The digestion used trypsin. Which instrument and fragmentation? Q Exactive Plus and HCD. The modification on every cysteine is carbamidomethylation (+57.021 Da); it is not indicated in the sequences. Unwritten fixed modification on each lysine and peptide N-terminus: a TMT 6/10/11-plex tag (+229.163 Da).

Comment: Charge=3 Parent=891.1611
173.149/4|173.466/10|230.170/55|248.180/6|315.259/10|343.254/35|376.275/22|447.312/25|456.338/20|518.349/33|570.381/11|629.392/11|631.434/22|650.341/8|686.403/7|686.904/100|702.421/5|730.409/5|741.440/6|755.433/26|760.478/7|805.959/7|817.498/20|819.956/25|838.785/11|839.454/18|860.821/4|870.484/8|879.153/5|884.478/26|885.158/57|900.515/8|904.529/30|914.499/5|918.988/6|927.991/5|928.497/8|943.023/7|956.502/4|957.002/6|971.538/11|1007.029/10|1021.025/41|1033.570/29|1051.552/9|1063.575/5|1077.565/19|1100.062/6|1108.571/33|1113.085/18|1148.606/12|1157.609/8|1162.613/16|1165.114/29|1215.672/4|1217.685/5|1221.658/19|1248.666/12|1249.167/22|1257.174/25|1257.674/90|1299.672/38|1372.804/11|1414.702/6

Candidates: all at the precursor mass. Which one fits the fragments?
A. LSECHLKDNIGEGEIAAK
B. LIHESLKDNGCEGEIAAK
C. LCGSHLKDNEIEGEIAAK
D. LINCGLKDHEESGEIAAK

Answer: D

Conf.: 0.99
Assigned peaks:
- 230.170: whole tag
- 315.259: a1
- 343.254: b1
- 376.275: y1
- 447.312: y2
- 456.338: b2
- 518.349: y3
- 570.381: b3
- 629.392: b7^2
- 631.434: y4
- 650.341: y10^2
- 686.904: b8^2
- 702.421: a4
- 730.409: b4
- 755.433: b9^2
- 760.478: y5
- 817.498: y6
- 819.956: b10^2
- 884.478: b11^2
- 885.158: prec-18^3
- 900.515: b6
- 904.529: y7
- 918.988: b12-18^2
- 927.991: b12^2
- 928.497: b12^2 13C
- 943.023: y13^2
- 956.502: b13^2
- 957.002: b13^2 13C
- 971.538: y14^2
- 1021.025: b14^2
- 1033.570: y8
- 1051.552: y15^2
- 1077.565: b15^2
- 1100.062: y16-17^2
- 1108.571: y16^2
- 1113.085: b16^2
- 1148.606: b17^2
- 1162.613: y9
- 1165.114: y17^2
- 1299.672: y10
- 1372.804: b8
- 1414.702: y11